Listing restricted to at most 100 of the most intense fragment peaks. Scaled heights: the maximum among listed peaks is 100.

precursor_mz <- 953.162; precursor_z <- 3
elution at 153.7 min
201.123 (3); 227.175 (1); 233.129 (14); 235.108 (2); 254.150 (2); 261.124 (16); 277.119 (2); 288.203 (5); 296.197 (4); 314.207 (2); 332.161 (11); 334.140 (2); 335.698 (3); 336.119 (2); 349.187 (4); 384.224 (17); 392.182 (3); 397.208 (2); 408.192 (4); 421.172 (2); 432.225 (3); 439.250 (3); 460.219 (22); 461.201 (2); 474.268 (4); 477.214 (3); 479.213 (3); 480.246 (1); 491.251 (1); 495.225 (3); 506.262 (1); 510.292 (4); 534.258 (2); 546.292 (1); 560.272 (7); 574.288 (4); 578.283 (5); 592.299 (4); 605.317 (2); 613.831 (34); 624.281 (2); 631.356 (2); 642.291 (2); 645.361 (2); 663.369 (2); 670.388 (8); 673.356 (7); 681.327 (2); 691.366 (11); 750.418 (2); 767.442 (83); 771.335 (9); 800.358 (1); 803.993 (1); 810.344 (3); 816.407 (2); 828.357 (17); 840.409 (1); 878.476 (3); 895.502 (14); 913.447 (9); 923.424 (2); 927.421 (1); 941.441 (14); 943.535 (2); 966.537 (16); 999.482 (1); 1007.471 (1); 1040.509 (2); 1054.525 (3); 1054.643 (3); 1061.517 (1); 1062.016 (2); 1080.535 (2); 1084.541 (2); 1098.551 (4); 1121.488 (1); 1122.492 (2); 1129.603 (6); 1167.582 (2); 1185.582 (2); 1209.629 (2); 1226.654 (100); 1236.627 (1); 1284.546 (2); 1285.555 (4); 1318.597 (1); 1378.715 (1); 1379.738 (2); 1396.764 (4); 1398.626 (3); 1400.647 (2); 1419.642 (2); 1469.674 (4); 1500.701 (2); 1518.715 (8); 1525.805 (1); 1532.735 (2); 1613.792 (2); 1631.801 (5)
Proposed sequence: LSLYDVPYFSFEGIPYAQPPVGELR
Confidence in the match: high, 90%
Close rivals: none close
Modified residues: none
Molecular formula: C137H197N29O38
Calculated monoisotopic mass: 2856.4374 Da
Matched intensity: 77%
Cleavages seen: 17 of 24
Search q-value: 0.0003
Organism: Drosophila melanogaster
Residues whose order the peaks leave open: L1-S2, Y4-D5, P7-F9, P20-V21, G22-E23, L24-R25
Fragment ions: b2 (201.123); internal PY-CO (233.129); internal FS (235.108); internal PVG (254.150); internal PY (261.124); internal FE (277.119); y2 (288.203); b3-H2O (296.197); b3 (314.207); internal PYA (332.161); internal FEG (334.140); y6 2+ (335.698); y7 2+ (384.224); internal LYD (392.182); internal EGIP (397.208); internal PYF (408.192); internal SFEG (421.172); y8-H2O 2+ (439.250); internal PYAQ (460.219); y4 (474.268); internal SLYD (479.213); internal PPVGE (480.246); internal LYDV (491.251); internal PYFS (495.225); b5-H2O (574.288); b5 (592.299); y11-NH3 2+ (605.317); y11 2+ (613.831); internal PYFSF (642.291); a6 (663.369); y6 (670.388); b6-H2O (673.356); b6 (691.366); y7-NH3 (750.418); y7 (767.442); internal PYFSFE (771.335); y8-NH3 (878.476); y8 (895.502); y9 (966.537); b9-H2O (1080.535); b9 (1098.551); y10 (1129.603); b10-H2O (1167.582); b10 (1185.582); y11-NH3 (1209.629); y11 (1226.654); y13-NH3 (1379.738); y13 (1396.764); b13-H2O (1500.701); b13 (1518.715); y14 (1525.805); b14-H2O (1613.792); b14 (1631.801)

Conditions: Material from Drosophila melanogaster was analysed. The sample: strain: S2R+; material: cells; silac mix: Hakai knockdown (heavy) vs lacZ control knockdown (light), forward. The enzyme used for digestion was trypsin. Fragmentation was carried out by HCD, with Q Exactive Plus as the instrument.